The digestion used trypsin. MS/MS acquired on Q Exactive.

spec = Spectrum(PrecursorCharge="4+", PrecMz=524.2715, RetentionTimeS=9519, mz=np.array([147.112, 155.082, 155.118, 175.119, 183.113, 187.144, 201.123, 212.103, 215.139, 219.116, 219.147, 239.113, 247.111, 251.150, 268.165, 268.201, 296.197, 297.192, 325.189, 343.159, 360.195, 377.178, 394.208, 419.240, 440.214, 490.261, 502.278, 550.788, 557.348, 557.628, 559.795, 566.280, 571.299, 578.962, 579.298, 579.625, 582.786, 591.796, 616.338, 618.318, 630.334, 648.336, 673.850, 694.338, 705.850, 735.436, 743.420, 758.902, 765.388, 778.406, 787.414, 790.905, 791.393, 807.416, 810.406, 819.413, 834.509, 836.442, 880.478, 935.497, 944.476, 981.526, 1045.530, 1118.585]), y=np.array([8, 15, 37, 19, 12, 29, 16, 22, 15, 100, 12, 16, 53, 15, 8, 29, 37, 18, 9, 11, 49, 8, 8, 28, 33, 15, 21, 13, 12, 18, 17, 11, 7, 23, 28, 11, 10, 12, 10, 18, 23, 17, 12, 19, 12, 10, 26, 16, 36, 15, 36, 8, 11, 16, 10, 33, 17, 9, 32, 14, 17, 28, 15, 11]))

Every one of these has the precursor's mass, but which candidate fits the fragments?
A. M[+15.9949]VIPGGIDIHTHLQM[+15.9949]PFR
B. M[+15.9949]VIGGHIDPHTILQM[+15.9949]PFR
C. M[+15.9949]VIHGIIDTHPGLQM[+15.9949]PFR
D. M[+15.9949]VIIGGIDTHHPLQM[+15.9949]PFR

Answer: A

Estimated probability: 0.99
Peaks accounted for:
  175.12 y1
  183.11 b2-CH4SO
  212.10 internal PGG
  219.12 a2
  247.11 b2
  268.17 internal IPG
  296.20 b3-CH4SO
  325.19 internal IPGG
  343.16 internal GGID
  360.20 b3
  419.24 y3
  440.21 internal PGGID
  502.28 y4-CH4SO
  559.80 y9-CH4SO 2+
  566.28 y4
  578.96 y15 3+
  579.30 y15 3+ isotope
  582.79 y9-H2O 2+
  591.80 y9 2+
  616.34 y10-CH4SO 2+
  630.33 y5-CH4SO
  648.34 y10 2+
  673.85 y11-CH4SO 2+
  694.34 y5
  705.85 y11 2+
  743.42 y6-CH4SO
  758.90 y13-CH4SO 2+
  787.41 y14-CH4SO 2+
  790.91 y13 2+
  807.42 y6
  810.41 y14-H2O 2+
  819.41 y14 2+
  880.48 y7-CH4SO
  944.48 y7
  981.53 y8-CH4SO
  1045.53 y8
  1118.59 y9-CH4SO